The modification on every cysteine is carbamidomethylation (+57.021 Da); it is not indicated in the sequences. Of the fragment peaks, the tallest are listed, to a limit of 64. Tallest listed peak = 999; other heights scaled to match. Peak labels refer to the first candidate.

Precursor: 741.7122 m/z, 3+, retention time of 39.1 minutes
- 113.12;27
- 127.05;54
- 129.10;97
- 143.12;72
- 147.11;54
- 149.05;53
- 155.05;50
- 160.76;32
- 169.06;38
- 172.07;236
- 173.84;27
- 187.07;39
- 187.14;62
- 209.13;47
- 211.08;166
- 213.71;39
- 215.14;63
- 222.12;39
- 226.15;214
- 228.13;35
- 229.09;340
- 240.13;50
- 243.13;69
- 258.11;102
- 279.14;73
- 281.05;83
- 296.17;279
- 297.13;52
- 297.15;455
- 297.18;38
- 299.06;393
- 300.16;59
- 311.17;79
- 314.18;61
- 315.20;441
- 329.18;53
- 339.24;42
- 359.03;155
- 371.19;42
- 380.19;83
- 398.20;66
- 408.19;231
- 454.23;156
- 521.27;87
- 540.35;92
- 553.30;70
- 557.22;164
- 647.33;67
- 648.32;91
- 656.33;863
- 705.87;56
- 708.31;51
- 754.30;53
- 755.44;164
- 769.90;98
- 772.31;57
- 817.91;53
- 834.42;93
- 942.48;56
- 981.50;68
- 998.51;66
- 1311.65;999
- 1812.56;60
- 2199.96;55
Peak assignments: 147.11 -> y1; 315.20 -> y3; 540.35 -> y5; 755.44 -> y7; 998.51 -> y9; 1311.65 -> y12; 656.33 -> y12^2; 705.87 -> y13^2; 769.90 -> y15^2; 834.42 -> y16^2; 172.07 -> b2; 229.09 -> b3; 129.10 -> y1-18; 981.50 -> y9-17; 647.33 -> y12-18^2; 155.05 -> b2-17; 211.08 -> b3-18; 169.06 -> internal-EG-18; 187.07 -> internal-EG; 187.14 -> internal-LT-28; 215.14 -> internal-LT; 226.15 -> internal-PK; 228.13 -> internal-GAV; 243.13 -> internal-LE; 258.11 -> internal-EQ; 300.16 -> internal-LEG; 557.22 -> internal-PSEQD
ID: GNGLTLEGAVPSEQDSQPKPAK
Match confidence: firm
Other candidates: none found
PTMs: none | Calculated mass: 2222.1179 Da | Error: -1.4 ppm | Protein match: LIM/homeobox protein Lhx6 (LHX6, Q9UPM6) | Position in protein: 199-220 | Taxon: Homo sapiens | Residues whose order the peaks leave open: G1-N2, L4-L6, G8-A9, P11-E13, Q14-D15, S16-Q17, P18-K19, P20-A21

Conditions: Sample: Homo sapiens. Tandem mass spectra were obtained by HCD.